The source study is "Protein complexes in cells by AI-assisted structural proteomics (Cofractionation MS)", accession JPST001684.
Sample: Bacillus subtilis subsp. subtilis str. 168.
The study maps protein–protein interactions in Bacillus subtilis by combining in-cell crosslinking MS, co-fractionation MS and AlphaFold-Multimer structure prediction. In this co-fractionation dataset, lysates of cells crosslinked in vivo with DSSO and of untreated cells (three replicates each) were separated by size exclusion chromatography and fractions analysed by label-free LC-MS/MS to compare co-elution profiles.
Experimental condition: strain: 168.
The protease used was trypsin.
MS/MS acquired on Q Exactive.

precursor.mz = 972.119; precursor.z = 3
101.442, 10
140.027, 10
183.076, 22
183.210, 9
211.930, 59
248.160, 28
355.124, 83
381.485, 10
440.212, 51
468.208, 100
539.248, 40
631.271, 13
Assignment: [Gln->pyro-Glu]-QADGLALSGDEEPEETASADVERDVVTK [0.60]
Neutral mass: 2913.335 Da
Identified fragments:
183.076 → b2
248.160 → y2
355.124 → b4
440.212 → a5
468.208 → b5
539.248 → b6